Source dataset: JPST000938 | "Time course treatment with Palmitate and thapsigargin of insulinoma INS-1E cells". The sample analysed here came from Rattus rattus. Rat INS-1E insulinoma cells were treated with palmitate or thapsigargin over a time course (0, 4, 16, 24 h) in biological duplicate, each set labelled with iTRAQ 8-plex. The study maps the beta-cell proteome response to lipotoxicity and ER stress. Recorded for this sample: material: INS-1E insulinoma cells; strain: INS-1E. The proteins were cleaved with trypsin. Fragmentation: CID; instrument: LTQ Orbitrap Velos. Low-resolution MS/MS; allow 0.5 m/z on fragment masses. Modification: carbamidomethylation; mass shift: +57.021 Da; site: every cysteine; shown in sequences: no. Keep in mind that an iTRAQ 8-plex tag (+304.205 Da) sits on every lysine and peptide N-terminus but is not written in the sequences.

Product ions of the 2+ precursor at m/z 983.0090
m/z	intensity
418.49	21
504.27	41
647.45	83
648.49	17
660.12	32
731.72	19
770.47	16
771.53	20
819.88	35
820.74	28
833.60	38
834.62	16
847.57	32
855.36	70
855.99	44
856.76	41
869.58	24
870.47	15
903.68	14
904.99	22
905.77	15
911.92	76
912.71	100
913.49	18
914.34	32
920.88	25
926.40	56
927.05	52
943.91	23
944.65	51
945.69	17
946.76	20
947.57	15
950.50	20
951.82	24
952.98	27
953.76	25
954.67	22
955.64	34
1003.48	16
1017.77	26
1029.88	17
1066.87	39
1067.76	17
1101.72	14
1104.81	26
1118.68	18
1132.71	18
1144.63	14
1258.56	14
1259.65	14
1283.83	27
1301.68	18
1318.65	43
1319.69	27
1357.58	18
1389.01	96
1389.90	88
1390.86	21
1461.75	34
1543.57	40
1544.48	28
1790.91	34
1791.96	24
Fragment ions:
647.45 b3+
1318.65 y11+
504.27 y4+
833.60 y7+
1790.91 b13+
1461.75 b10+
660.12 y11++
847.57 b5+
1319.69 y11+ isotope
1791.96 b13+ isotope
418.49 b1+
1132.71 b7+
1301.68 y11-NH3+
1118.68 y9+
648.49 b3+ isotope
1003.48 b6+
834.62 y7+ isotope
Leading candidate: LNDAERELSEISER
Probability correct: 99%
Formula: C74[13C]7H137N24[15N]O31; Monoisotopic mass: 1964.0118 Da; Error: -4.2 ppm; Intensity explained: 25%; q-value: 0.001; Source protein: Solute carrier family 4 member 1 adaptor protein (Slc4a1ap, A0A8I6A1K0); Residues: 452-465; Residues whose order the peaks leave open: N2-D3, A4-E5, L8-E10, I11-E13